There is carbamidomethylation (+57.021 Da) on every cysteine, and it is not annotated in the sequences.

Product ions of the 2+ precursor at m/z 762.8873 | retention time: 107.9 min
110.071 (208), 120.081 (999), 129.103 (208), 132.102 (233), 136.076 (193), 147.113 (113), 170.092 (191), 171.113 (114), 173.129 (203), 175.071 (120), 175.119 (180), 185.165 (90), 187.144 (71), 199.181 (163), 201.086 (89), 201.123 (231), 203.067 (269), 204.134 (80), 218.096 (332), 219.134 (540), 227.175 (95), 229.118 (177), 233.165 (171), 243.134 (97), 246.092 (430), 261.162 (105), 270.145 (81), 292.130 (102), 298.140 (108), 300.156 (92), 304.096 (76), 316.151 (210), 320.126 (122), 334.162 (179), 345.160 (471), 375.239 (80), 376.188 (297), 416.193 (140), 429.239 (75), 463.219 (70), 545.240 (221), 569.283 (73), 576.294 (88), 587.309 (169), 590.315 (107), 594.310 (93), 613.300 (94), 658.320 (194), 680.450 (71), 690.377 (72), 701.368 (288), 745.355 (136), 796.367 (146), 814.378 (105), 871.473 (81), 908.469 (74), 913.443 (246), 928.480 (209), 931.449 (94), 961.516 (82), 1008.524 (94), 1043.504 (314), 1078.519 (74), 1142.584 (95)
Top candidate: NMVAELSSVFLDSL
Posterior probability: 0.99
Calculated monoisotopic mass: 1523.7541 Da
Precursor mass error: +3.9 ppm
Intensity explained: 61%
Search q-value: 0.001
From protein: Sphingosine-1-phosphate lyase 1 (SGPL1, O95470)
Protein positions: 536-549
Taxon: Homo sapiens
Neutral mass: 1523.760 Da
Peptide ends: one end was not made by the enzyme
Order not shown by the fragments: N1-M2, S8-V9
Ion assignments: 120.081 imm F | 132.102 y1+ | 171.113 int VA | 175.071 int SS | 201.086 int AE | 201.123 y2-H2O+ | 203.067 int DS | 218.096 a2+ | 219.134 y2+ | 229.118 int LD | 233.165 int FL-CO | 243.134 int EL | 246.092 b2+ | 261.162 int FL | 300.156 int VAE | 316.151 y3-H2O+ | 334.162 y3+ | 345.160 b3+ | 376.188 int FLD | 416.193 b4+ | 429.239 y4-H2O+ | 463.219 int FLDS | 545.240 b5+ | 576.294 y5-H2O+ | 594.310 y5+ | 658.320 b6+ | 745.355 b7+ | 814.378 b8-H2O+ | 913.443 b9-H2O+ | 931.449 b9+ | 1078.519 b10+

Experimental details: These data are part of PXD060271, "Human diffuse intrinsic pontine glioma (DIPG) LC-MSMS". Source organism: Homo sapiens. The sample: material: cells; extract: anti-Flag immunoprecipitation. Digestion protease: trypsin. How were the spectra acquired? On Q Exactive HF, using HCD.